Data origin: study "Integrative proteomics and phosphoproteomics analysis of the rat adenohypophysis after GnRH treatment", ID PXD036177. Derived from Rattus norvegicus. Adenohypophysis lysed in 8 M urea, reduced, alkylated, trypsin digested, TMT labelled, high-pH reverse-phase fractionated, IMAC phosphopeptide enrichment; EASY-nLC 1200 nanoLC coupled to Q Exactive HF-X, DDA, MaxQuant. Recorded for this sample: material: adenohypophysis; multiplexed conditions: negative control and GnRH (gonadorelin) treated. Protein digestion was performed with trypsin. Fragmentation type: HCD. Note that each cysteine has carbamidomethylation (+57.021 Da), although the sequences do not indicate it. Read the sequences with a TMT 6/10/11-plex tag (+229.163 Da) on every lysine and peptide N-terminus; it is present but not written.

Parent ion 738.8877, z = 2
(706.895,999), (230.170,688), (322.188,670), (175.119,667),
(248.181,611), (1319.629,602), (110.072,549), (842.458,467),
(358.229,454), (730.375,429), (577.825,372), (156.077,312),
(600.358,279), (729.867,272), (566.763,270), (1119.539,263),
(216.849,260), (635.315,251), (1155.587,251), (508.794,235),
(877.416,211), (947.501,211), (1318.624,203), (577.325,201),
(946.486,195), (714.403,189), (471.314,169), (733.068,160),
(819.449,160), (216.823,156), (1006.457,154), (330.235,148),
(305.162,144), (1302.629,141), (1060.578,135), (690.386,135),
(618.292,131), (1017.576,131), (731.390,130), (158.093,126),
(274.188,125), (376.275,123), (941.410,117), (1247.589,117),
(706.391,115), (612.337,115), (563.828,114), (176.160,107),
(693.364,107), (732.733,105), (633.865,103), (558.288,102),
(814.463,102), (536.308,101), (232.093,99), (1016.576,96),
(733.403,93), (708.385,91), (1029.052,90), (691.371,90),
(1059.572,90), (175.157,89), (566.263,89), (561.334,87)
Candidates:
  QLENQPSEFR	almost certain, 99%
PTMs: only the fixed ones
Calculated mass: 1475.7571 Da
Matched intensity: 40%
Cleavages seen: 7 of 9
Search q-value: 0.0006
Protein match: mRNA export factor (Rae1, Q3SWS8)
Protein positions: 196-205
Order not shown by the fragments: P6-E8
Fragment ions: y1-17 at 158.09; y1 at 175.12; whole tag at 230.17; y2-17 at 305.16; y2 at 322.19; a1 at 330.24; b1 at 358.23; b2 at 471.31; b3 at 600.36; y5-17 at 618.29; y5 at 635.32; b4 at 714.40; parent-17^2 at 730.38; a5 at 814.46; b5 at 842.46; y7 at 877.42; y8 at 1006.46; y9 at 1119.54; b8 at 1155.59